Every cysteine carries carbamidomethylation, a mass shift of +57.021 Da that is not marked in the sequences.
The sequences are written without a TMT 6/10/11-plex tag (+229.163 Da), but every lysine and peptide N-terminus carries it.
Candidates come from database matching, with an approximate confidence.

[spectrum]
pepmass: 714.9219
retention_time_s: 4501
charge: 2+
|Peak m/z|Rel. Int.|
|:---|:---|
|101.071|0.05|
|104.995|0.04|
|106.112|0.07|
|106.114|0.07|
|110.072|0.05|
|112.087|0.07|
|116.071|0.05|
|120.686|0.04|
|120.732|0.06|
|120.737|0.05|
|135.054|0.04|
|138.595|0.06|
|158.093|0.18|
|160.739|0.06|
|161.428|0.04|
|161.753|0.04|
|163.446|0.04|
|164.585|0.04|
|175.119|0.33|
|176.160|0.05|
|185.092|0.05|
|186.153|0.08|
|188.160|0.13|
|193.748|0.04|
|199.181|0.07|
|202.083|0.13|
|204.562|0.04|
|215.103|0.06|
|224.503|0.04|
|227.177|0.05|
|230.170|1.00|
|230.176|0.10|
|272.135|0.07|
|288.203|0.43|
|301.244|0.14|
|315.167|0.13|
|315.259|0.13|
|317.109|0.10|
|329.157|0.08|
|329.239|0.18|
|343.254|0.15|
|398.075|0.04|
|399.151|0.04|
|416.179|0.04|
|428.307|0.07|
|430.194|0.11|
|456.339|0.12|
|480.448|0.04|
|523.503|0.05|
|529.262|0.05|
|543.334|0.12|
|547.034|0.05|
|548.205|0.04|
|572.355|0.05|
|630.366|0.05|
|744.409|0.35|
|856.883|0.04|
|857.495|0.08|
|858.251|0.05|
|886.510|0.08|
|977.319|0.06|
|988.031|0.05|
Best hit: VVDSNLLIGNR (confidence 99%)
Modifications: only the fixed ones; Formula: C59[13C]4H110N17[15N]O19; Intensity explained: 52%; Bonds covered: 7 of 10; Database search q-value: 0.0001; Measured neutral mass: 1427.829 Da; Order not fixed by the main ion series: L7-N10
Interpreted peaks: y1 (175.119) | y5 (572.355) | y8 (886.510) | b1 (329.239) | b2 (428.307) | b3 (543.334) | b4 (630.366) | b5 (744.409) | b6 (857.495) | y1-NH3 (158.093) | y2-NH3 (272.135) | y3-NH3 (329.157) | a1 (301.244) | int. SNL (315.167) | int. DSN (317.109) | int. VDSN (416.179) | int. DSNL (430.194) | imm(R-NH3) (112.087) | tag ion (230.170)

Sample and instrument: The sample was taken from Drosophila melanogaster. Recorded for this sample: material: whole embryos; time: 3-5 h after egg laying (post-MZT); extract: iPOND streptavidin pull-down of EdU-labelled nascent chromatin; multiplexed conditions: EdU pulse and thymidine chase replicates. Peptides were produced with trypsin as the protease. Ion dissociation was performed by HCD.